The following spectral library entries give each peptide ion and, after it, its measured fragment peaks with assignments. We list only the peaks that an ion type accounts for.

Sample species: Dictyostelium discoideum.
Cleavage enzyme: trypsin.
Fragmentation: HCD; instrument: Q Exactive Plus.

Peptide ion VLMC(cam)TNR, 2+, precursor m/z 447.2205
-----
158.09|4 [y1-NH3]
175.12|17 [y1]
185.17|54 [a2]
213.16|37 [b2]
272.14|2 [y2-NH3]
289.16|2 [y2]
292.08|4 [int(MC(cam))]
341.14|14 [y5²⁺]
390.21|10 [y3]
397.69|6 [y6²⁺]
533.21|2 [y4-NH3]
550.24|38 [y4]
664.26|2 [y5-NH3]
681.28|100 [y5]
794.36|16 [y6]
-----
Probability: 0.99

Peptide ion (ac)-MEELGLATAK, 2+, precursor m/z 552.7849
-----
129.10|30 [y1-H2O]
130.09|21 [y1-NH3]
146.06|29 [a1]
147.11|22 [y1]
171.11|6 [int(LG)]
174.06|43 [b1]
218.15|19 [y2]
241.08|17 [int(EE-H2O)]
259.09|39 [int(EE)]
303.10|35 [b2]
319.20|28 [y3]
390.24|36 [y4]
432.14|45 [b3]
503.32|13 [y5]
545.23|17 [b4]
560.34|100 [y6]
602.25|13 [b5]
673.42|38 [y7]
802.48|21 [y8]
913.50|6 [y9-H2O]
931.51|15 [y9]
-----
Probability: 0.99

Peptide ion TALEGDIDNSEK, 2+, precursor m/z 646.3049
-----
129.10|20 [y1-H2O]
145.10|74 [a2]
147.11|6 [y1]
157.13|7 [int(AL-CO)]
173.09|100 [b2]
185.13|5 [int(AL)]
215.14|20 [int(LE-CO)]
229.12|5 [int(DI)]
243.13|23 [int(LE)]
258.14|6 [y2-H2O]
286.18|33 [b3]
363.18|12 [y3]
415.22|15 [b4]
477.23|18 [y4]
560.26|34 [y10²⁺]
592.26|26 [y5]
637.30|8 [p-H2O²⁺]
705.34|16 [y6]
820.36|14 [y7]
877.39|89 [y8]
988.41|13 [y9-H2O]
1006.43|58 [y9]
1119.51|32 [y10]
-----
Probability: 0.99

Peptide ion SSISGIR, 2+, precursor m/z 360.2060
-----
147.08|23 [a2]
157.06|2 [b2-H2O]
158.09|10 [y1-NH3]
173.13|26 [int(SI-CO)]
175.07|24 [b2]
175.12|26 [y1]
201.12|12 [int(SI)]
240.13|2 [int(ISG-H2O)]
258.14|6 [int(ISG)]
270.15|13 [b3-H2O]
271.17|4 [y2-NH3]
273.17|10 [y5²⁺]
288.15|2 [b3]
288.20|3 [y2]
328.20|2 [y3-NH3]
345.22|18 [y3]
351.20|10 [p-H2O²⁺]
375.19|2 [b4]
415.23|6 [y4-NH3]
432.26|100 [y4]
545.34|57 [y5]
632.37|8 [y6]
-----
Probability: 0.99

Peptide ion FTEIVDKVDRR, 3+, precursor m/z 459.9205
-----
158.09|9 [y1-NH3]
166.11|10 [y2²⁺]
175.12|62 [y1]
203.10|11 [int(TE-CO)]
213.09|6 [int(TE-H2O)]
215.14|22 [int(EI-CO)]
221.13|45 [a2]
231.10|14 [int(TE)]
231.11|13 [b2-H2O]
243.13|6 [int(EI)]
249.12|26 [b2]
313.21|8 [y2-H2O]
314.19|8 [y2-NH3]
331.22|27 [y2]
337.21|44 [y5²⁺]
360.16|6 [b3-H2O]
444.26|20 [y7²⁺]
453.92|17 [p-H2O³⁺]
454.25|20 [p-H2O³⁺ M+1]
500.80|27 [y8²⁺]
556.32|16 [y9-H2O²⁺]
565.32|100 [y9²⁺]
615.84|60 [y10²⁺]
-----
Probability: 0.99